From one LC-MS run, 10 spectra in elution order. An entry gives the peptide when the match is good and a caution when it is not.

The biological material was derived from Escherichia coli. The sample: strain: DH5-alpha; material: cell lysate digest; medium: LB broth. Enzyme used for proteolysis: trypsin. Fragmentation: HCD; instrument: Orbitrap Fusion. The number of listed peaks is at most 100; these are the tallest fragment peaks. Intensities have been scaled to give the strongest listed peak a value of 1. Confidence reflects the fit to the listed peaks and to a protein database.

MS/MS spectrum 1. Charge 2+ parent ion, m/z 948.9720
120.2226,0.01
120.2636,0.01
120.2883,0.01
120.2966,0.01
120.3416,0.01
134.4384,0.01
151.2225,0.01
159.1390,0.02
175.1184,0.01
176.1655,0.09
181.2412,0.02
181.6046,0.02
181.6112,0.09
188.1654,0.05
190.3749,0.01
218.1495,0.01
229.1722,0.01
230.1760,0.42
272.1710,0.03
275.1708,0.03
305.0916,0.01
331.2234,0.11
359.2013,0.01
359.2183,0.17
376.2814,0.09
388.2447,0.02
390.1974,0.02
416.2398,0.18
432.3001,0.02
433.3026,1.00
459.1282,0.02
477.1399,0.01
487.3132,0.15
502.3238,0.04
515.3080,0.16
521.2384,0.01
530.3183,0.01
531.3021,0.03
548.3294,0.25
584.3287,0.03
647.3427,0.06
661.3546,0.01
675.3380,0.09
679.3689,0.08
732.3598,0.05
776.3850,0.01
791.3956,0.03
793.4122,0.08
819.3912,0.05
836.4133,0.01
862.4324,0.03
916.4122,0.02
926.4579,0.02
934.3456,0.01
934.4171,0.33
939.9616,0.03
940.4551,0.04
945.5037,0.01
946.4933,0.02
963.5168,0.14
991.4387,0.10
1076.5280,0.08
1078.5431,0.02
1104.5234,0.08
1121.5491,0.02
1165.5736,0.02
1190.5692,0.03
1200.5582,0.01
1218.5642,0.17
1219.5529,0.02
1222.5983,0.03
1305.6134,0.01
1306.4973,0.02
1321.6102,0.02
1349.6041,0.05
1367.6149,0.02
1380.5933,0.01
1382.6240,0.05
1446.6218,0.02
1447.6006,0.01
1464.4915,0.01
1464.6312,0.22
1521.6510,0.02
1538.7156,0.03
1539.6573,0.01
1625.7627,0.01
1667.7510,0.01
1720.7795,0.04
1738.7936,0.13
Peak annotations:
* 376.2814 = y_1
* 433.3026 = y_2
* 548.3294 = y_3
* 679.3689 = y_4
* 793.4122 = y_5
* 963.5168 = y_7
* 1078.5431 = y_8
* 1165.5736 = y_9
* 1222.5983 = y_10
* 1382.6240 = y_11
* 1538.7156 = y_13
* 359.2183 = b_1
* 416.2398 = b_2
* 515.3080 = b_3
* 675.3380 = b_4
* 732.3598 = b_5
* 819.3912 = b_6
* 934.4171 = b_7
* 991.4387 = b_8
* 1104.5234 = b_9
* 1218.5642 = b_10
* 1349.6041 = b_11
* 1464.6312 = b_12
* 1521.6510 = b_13
* 530.3183 = y_3-H2O
* 531.3021 = y_3-NH3
* 661.3546 = y_4-H2O
* 776.3850 = y_5-NH3
* 946.4933 = y_7-NH3
* 916.4122 = b_7-H2O
* 1200.5582 = b_10-H2O
* 1446.6218 = b_12-H2O
* 1447.6006 = b_12-NH3
* 331.2234 = a_1
* 388.2447 = a_2
* 487.3132 = a_3
* 647.3427 = a_4
* 791.3956 = a_6
* 1076.5280 = a_9
* 1190.5692 = a_10
* 1321.6102 = a_11
* 939.9616 = precursor-H2O^2+
* 940.4551 = precursor-NH3^2+
* 305.0916 = C[Carbamidomethyl]GS internal
Best hit: [TMT6plex]-EGVC[Carbamidomethyl]GSDGLNMN[Deamidated]GK[TMT6plex]
Certainty: very strong
Modifications: a TMT 6/10/11-plex tag on the N-terminus, carbamidomethylation on C4, deamidation on N12 and a TMT 6/10/11-plex tag on K14 | Molecular formula: C71[13C]8H131N19[15N]2O28S2 | Measured neutral mass: 1895.929 Da

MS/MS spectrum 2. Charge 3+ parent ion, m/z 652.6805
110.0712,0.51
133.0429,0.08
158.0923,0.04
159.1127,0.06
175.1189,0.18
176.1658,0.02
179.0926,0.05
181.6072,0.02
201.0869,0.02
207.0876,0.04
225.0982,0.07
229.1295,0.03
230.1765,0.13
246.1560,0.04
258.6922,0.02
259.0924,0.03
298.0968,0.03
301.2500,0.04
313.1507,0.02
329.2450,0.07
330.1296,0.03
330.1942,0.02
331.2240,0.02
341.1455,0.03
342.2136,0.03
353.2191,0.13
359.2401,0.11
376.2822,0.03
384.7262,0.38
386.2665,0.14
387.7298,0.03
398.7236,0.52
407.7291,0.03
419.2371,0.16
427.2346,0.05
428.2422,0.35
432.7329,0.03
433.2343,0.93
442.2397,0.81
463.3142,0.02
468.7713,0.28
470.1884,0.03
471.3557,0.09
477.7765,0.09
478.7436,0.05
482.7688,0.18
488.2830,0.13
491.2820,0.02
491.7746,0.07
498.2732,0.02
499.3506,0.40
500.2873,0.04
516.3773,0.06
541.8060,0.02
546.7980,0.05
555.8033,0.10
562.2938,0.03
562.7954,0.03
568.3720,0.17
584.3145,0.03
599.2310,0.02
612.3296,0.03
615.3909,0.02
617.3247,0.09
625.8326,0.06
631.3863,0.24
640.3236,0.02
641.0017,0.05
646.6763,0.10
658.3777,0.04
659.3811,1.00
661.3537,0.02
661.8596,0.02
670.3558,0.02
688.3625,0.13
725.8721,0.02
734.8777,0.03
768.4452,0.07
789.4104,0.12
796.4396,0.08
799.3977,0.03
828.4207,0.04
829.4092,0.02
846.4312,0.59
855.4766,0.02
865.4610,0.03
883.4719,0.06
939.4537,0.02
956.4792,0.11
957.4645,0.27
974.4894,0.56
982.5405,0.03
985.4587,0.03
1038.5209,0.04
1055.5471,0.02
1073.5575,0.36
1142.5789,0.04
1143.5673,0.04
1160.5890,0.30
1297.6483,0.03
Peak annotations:
* 175.1189 = y_1
* 246.1560 = y_2
* 359.2401 = y_3
* 488.2830 = y_4
* 617.3247 = y_5
* 688.3625 = y_6
* 789.4104 = y_7
* 846.4312 = y_8
* 974.4894 = y_9
* 1073.5575 = y_10
* 1160.5890 = y_11
* 1297.6483 = y_12
* 329.2450 = b_1
* 386.2665 = b_2
* 499.3506 = b_3
* 659.3811 = b_4
* 796.4396 = b_5
* 398.7236 = b_5^2+
* 883.4719 = b_6
* 442.2397 = b_6^2+
* 982.5405 = b_7
* 491.7746 = b_7^2+
* 555.8033 = b_8^2+
* 584.3145 = b_9^2+
* 670.3558 = b_11^2+
* 734.8777 = b_12^2+
* 799.3977 = b_13^2+
* 158.0923 = y_1-NH3
* 229.1295 = y_2-NH3
* 342.2136 = y_3-NH3
* 828.4207 = y_8-H2O
* 829.4092 = y_8-NH3
* 956.4792 = y_9-H2O
* 957.4645 = y_9-NH3
* 478.7436 = y_9-H2O^2+
* 1055.5471 = y_10-H2O
* 1142.5789 = y_11-H2O
* 1143.5673 = y_11-NH3
* 640.3236 = y_12-H2O^2+
* 865.4610 = b_6-H2O
* 433.2343 = b_6-H2O^2+
* 482.7688 = b_7-H2O^2+
* 546.7980 = b_8-H2O^2+
* 625.8326 = b_10-H2O^2+
* 661.3537 = b_11-H2O^2+
* 725.8721 = b_12-H2O^2+
* 471.3557 = a_3
* 631.3863 = a_4
* 768.4452 = a_5
* 855.4766 = a_6
* 646.6763 = precursor-H2O^3+
* 201.0869 = AE internal
* 207.0876 = HS-H2O internal
* 225.0982 = HS internal
* 259.0924 = EE internal
* 298.0968 = C[Carbamidomethyl]H internal
* 330.1296 = AEE internal
* 110.0712 = imm H
* 133.0429 = imm C(cam)
* 661.8596 = b_11-H2O^2+ 13C
Best hit: [TMT6plex]-VGLC[Carbamidomethyl]HSVQGTAEELAR
Certainty: very strong
Modifications: a TMT 6/10/11-plex tag on the N-terminus and carbamidomethylation on C4 | Molecular formula: C79[13C]4H139N24[15N]O27S | Measured neutral mass: 1955.020 Da | Cleavage: one end was not made by the enzyme

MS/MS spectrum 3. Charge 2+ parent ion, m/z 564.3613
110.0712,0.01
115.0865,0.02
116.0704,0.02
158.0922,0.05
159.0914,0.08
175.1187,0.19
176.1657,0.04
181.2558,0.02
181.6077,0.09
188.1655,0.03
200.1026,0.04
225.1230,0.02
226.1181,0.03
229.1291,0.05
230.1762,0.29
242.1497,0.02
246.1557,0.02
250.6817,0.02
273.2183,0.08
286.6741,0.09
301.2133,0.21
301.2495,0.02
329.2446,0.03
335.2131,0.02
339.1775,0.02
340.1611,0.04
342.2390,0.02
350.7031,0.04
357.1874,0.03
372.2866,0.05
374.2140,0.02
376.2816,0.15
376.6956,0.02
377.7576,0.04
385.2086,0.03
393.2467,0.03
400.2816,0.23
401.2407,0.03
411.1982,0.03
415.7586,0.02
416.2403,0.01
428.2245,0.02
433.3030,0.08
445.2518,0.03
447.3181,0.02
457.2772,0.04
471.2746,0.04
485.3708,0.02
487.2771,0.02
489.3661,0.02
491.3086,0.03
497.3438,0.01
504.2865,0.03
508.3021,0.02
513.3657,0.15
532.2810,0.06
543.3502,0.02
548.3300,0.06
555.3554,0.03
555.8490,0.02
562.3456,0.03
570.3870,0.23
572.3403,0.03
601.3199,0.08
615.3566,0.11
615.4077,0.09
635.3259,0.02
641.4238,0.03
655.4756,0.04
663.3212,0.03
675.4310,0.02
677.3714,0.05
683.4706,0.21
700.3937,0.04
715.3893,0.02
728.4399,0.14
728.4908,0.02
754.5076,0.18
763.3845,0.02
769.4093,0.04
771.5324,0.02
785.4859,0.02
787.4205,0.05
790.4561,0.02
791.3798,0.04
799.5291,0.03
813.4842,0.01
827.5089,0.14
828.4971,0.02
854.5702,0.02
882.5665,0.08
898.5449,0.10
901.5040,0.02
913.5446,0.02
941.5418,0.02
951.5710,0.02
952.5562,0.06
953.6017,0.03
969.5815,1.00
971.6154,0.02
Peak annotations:
* 175.1187 = y_1
* 246.1557 = y_2
* 374.2140 = y_3
* 445.2518 = y_4
* 615.3566 = y_6
* 728.4399 = y_7
* 827.5089 = y_8
* 301.2133 = b_1
* 400.2816 = b_2
* 513.3657 = b_3
* 570.3870 = b_4
* 683.4706 = b_5
* 754.5076 = b_6
* 882.5665 = b_7
* 953.6017 = b_8
* 158.0922 = y_1-NH3
* 229.1291 = y_2-NH3
* 357.1874 = y_3-NH3
* 428.2245 = y_4-NH3
* 372.2866 = a_2
* 485.3708 = a_3
* 655.4756 = a_5
* 854.5702 = a_7
* 555.3554 = precursor-H2O^2+
* 555.8490 = precursor-NH3^2+
* 242.1497 = GLA internal
Best hit: [TMT6plex]-AVLGLAQAR
Certainty: very strong
Modifications: a TMT 6/10/11-plex tag on the N-terminus | Molecular formula: C47[13C]4H91N14[15N]O13 | Measured neutral mass: 1126.708 Da | Cleavage: one end was not made by the enzyme

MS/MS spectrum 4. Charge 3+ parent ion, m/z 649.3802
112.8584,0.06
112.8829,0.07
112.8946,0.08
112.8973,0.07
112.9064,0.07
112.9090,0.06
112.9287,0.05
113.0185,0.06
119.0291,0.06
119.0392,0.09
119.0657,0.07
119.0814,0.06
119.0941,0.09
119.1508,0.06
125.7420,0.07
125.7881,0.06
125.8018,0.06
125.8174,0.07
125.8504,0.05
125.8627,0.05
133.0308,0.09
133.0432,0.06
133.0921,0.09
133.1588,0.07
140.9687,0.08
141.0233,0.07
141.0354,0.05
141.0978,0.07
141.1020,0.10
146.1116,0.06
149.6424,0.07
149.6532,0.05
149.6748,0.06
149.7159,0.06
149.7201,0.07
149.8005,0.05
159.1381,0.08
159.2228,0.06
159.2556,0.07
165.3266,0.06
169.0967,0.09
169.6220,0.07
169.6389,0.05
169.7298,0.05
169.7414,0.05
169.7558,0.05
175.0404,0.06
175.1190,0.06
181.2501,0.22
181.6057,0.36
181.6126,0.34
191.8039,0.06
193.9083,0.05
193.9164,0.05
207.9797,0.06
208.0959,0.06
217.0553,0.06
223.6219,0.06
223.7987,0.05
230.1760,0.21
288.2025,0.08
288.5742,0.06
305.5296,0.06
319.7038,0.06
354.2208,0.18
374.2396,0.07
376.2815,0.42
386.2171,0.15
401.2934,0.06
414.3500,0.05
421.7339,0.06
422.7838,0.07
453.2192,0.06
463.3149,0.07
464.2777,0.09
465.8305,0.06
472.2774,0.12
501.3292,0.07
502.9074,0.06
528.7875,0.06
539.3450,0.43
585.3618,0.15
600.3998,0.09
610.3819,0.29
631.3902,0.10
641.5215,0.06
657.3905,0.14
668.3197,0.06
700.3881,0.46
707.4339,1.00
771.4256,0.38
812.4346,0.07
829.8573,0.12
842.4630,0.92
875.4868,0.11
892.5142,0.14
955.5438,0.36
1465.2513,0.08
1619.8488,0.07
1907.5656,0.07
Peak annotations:
* 376.2815 = y_1
* 539.3450 = y_2
* 610.3819 = y_3
* 707.4339 = y_4
* 354.2208 = y_4^2+
* 892.5142 = y_6
* 472.2774 = b_3
* 585.3618 = b_4
* 700.3881 = b_5
* 771.4256 = b_6
* 842.4630 = b_7
* 955.5438 = b_8
* 875.4868 = y_6-NH3
* 141.1020 = PA-CO internal
* 169.0967 = PA internal
Best hit: [TMT6plex]-NGALN[Deamidated]AAIVGQPAYK[TMT6plex]
Certainty: very strong
Modifications: a TMT 6/10/11-plex tag on the N-terminus, deamidation on N5 and a TMT 6/10/11-plex tag on K15 | Molecular formula: C82[13C]8H146N20[15N]2O25 | Measured neutral mass: 1945.119 Da

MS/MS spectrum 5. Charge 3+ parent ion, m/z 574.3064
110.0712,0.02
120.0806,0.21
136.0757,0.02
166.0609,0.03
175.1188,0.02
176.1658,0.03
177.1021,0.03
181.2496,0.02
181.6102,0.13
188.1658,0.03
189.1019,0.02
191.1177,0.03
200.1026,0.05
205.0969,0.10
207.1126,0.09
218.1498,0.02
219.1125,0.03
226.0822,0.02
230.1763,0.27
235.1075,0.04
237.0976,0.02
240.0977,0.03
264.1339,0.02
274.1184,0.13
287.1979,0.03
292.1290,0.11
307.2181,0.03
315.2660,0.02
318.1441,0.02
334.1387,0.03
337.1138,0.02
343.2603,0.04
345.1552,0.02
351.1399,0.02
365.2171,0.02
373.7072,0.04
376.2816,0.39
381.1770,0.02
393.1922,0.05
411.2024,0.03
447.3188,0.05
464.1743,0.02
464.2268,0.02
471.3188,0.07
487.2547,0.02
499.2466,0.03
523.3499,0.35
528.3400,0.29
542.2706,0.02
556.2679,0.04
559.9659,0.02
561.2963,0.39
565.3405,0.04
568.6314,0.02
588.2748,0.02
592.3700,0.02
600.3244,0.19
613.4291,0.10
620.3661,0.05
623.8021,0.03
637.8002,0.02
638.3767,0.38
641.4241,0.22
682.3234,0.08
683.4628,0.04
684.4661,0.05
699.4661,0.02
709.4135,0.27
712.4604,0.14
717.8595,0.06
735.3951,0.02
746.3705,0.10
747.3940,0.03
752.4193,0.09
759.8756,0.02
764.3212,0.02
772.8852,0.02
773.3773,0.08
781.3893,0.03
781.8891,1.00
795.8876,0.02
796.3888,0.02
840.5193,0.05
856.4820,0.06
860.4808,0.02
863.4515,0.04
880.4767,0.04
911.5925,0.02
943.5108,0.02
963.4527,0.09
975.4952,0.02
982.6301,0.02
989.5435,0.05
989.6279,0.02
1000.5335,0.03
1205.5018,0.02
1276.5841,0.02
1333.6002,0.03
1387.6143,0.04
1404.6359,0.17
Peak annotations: nothing assigned
Best hit: no peptide assigned
Measured neutral mass: 1719.897 Da

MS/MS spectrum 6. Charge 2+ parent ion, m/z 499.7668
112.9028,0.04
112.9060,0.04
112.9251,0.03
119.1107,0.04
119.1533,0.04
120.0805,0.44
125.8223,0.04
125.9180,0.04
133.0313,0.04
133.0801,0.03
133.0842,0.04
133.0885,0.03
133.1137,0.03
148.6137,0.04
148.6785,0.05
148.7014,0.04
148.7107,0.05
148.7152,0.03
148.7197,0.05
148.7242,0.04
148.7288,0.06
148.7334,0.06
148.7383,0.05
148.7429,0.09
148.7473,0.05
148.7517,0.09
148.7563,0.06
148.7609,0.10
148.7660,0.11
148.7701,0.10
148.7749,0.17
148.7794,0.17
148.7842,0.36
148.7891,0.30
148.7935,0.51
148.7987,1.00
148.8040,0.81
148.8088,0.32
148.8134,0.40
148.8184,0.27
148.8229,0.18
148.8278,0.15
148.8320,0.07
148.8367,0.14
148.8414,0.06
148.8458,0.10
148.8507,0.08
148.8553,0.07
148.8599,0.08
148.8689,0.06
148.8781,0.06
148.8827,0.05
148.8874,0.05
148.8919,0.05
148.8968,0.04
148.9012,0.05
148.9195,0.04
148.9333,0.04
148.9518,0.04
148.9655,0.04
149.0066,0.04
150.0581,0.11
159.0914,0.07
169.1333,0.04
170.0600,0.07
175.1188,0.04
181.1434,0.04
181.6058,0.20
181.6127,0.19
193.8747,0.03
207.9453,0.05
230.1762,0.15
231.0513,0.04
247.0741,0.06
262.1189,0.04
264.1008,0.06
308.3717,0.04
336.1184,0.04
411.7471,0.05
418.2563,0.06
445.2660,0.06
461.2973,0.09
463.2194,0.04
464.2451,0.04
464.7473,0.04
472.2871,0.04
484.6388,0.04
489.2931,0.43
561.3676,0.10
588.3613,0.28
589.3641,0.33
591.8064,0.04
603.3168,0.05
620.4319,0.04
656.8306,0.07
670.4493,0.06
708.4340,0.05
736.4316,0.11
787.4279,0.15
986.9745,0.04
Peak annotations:
* 150.0581 = y_1
* 264.1008 = y_2
* 418.2563 = b_2
* 489.2931 = b_3
* 588.3613 = b_4
* 247.0741 = y_2-NH3
* 461.2973 = a_3
* 120.0805 = imm F
Best hit: [TMT6plex]-STAVFNM
Certainty: weak
Measured neutral mass: 997.519 Da

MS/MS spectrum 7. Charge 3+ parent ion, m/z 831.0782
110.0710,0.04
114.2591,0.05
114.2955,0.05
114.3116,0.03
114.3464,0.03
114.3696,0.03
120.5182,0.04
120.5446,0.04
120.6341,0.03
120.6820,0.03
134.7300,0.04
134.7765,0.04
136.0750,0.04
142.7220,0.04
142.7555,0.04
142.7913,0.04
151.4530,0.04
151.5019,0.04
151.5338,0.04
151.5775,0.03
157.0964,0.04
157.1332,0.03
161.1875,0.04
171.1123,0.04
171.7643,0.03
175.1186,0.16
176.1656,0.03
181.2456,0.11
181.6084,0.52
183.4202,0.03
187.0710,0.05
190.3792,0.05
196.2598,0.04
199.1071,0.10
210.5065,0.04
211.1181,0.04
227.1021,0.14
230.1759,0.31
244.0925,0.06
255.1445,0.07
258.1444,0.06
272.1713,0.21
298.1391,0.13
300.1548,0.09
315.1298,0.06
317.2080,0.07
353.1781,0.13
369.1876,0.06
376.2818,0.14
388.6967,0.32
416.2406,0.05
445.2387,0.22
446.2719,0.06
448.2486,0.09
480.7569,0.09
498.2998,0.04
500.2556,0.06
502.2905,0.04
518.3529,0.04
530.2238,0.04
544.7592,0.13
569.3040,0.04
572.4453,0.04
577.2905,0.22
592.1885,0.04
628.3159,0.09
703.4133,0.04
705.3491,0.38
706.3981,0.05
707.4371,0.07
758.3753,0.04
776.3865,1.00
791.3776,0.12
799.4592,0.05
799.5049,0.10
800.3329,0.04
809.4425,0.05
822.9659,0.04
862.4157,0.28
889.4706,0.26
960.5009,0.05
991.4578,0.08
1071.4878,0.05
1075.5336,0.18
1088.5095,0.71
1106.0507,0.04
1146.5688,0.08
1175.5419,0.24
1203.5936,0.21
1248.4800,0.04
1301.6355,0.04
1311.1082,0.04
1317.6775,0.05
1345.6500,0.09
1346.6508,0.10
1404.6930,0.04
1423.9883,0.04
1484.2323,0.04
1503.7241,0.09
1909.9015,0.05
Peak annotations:
* 175.1186 = y_1
* 272.1713 = y_2
* 500.2556 = y_4
* 628.3159 = y_5
* 791.3776 = y_6
* 862.4157 = y_7
* 991.4578 = y_8
* 1088.5095 = y_9
* 544.7592 = y_9^2+
* 1175.5419 = y_10
* 1345.6500 = y_12
* 448.2486 = b_2
* 577.2905 = b_3
* 705.3491 = b_4
* 776.3865 = b_5
* 889.4706 = b_6
* 960.5009 = b_7
* 1075.5336 = b_8
* 1146.5688 = b_9
* 1203.5936 = b_10
* 255.1445 = y_2-NH3
* 369.1876 = y_3-NH3
* 1071.4878 = y_9-NH3
* 758.3753 = b_5-H2O
* 171.1123 = GL internal
* 187.0710 = AD internal
* 199.1071 = PE-CO internal
* 227.1021 = PE internal
* 244.0925 = DAG internal
* 258.1444 = GLS internal
* 298.1391 = PEA internal
* 300.1548 = IAD internal
* 315.1298 = ADAG internal
* 136.0750 = imm Y
* 1346.6508 = y_12 13C
Best hit: [TMT6plex]-SMEQAIADAGLSPEAYQNNPR
Certainty: very strong
Modifications: a TMT 6/10/11-plex tag on the N-terminus | Molecular formula: C102[13C]4H168N29[15N]O37S | Measured neutral mass: 2490.213 Da | Cleavage: one end was not made by the enzyme

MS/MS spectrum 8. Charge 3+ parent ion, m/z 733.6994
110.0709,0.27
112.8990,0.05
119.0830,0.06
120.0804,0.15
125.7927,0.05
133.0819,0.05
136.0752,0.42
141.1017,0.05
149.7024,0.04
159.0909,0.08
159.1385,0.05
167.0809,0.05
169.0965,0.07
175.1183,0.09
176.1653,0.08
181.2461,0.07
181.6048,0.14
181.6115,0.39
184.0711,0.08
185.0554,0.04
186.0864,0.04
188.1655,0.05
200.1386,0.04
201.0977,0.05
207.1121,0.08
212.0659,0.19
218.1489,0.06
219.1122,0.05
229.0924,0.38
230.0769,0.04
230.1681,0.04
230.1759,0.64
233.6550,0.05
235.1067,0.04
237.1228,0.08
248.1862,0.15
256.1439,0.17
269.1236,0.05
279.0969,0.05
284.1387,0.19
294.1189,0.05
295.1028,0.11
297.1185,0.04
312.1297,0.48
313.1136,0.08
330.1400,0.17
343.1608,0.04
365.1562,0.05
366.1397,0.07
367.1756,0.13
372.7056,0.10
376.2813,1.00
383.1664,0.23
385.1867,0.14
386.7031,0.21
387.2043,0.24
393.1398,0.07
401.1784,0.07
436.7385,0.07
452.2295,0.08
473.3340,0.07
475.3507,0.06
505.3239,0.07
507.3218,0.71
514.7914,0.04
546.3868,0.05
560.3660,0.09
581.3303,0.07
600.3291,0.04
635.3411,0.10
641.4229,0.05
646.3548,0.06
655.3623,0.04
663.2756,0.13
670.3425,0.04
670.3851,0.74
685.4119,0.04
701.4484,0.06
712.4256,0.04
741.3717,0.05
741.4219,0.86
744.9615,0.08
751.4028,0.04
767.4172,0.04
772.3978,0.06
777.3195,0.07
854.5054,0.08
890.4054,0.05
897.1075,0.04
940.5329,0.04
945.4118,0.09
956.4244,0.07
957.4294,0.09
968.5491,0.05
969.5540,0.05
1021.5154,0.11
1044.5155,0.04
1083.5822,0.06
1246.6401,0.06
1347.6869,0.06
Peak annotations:
* 376.2813 = y_1
* 507.3218 = y_2
* 670.3851 = y_3
* 741.4219 = y_4
* 854.5054 = y_5
* 968.5491 = y_6
* 1083.5822 = y_7
* 1246.6401 = y_8
* 1347.6869 = y_9
* 229.0924 = b_2
* 330.1400 = b_3
* 401.1784 = b_4
* 212.0659 = b_2-NH3
* 312.1297 = b_3-H2O
* 313.1136 = b_3-NH3
* 383.1664 = b_4-H2O
* 201.0977 = a_2
* 141.1017 = AP-CO internal
* 169.0965 = AP internal
* 207.1121 = AY-CO internal
* 230.0769 = DN internal
* 235.1067 = AY internal
* 256.1439 = PW-CO internal
* 279.0969 = YD internal
* 284.1387 = PW internal
* 343.1608 = DNI internal
* 367.1756 = PWT-H2O internal
* 385.1867 = PWT internal
* 393.1398 = YDN internal
* 452.2295 = PAPW internal
* 777.3195 = PWTYDN internal
* 136.0752 = imm Y
* 159.0909 = imm W
* 969.5540 = y_6 13C
Best hit: NNTAPAPWTYDNIAYMK[TMT6plex]
Certainty: very strong
Modifications: a TMT 6/10/11-plex tag on K17 | Molecular formula: C97[13C]4H148N23[15N]O29S | Measured neutral mass: 2198.076 Da

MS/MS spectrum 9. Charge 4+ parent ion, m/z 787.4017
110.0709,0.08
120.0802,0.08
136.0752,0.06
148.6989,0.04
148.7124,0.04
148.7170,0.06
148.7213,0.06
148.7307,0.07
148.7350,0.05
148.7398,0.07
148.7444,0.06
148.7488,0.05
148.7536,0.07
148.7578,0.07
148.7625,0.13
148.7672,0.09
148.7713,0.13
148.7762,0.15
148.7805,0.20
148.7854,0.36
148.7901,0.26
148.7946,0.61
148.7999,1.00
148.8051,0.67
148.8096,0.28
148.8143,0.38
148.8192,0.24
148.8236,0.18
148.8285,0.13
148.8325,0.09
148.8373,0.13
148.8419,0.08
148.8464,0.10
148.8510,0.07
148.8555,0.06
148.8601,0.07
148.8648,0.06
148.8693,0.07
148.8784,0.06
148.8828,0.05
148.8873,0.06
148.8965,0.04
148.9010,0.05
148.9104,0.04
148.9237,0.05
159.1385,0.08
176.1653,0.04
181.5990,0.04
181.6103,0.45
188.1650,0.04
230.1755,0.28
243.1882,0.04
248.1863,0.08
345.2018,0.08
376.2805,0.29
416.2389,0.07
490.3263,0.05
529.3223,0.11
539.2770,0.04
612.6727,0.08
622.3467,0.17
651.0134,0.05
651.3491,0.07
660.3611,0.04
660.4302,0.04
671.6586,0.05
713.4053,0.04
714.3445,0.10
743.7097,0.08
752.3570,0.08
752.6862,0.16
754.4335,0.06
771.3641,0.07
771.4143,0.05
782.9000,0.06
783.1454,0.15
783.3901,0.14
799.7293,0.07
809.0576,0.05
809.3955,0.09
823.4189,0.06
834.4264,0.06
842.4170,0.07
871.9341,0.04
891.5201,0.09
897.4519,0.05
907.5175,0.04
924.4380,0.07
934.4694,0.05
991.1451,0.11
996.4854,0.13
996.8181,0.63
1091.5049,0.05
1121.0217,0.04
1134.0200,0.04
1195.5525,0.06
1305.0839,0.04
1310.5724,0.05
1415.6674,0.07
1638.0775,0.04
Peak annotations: nothing assigned
Best hit: no confident match
Measured neutral mass: 3145.578 Da

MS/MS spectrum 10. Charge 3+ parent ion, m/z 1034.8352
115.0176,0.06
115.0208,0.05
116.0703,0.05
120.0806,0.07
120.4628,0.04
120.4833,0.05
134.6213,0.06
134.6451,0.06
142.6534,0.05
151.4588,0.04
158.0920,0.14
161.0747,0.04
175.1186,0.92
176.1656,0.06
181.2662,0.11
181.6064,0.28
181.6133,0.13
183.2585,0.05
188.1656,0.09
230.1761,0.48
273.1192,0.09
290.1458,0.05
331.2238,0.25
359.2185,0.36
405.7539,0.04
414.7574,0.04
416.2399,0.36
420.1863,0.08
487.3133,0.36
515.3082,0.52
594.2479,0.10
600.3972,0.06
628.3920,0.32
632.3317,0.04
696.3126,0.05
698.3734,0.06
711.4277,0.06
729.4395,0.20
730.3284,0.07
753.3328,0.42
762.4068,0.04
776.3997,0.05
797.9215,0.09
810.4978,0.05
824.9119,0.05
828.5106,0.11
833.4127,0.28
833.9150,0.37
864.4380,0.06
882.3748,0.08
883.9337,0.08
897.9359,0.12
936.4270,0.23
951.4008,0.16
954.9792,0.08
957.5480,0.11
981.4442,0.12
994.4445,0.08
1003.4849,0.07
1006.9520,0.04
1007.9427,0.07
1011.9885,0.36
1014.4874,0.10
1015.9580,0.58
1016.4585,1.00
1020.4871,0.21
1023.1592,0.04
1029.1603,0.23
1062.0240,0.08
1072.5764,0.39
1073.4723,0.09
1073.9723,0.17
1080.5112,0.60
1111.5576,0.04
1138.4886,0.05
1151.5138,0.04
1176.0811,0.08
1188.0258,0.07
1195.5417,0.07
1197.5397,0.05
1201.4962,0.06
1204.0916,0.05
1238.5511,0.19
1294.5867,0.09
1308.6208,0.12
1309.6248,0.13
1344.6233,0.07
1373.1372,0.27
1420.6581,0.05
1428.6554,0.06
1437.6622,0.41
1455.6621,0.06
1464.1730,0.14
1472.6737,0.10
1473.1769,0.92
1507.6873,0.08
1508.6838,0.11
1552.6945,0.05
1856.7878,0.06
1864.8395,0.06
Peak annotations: nothing assigned
Best hit: no confident match
Measured neutral mass: 3101.484 Da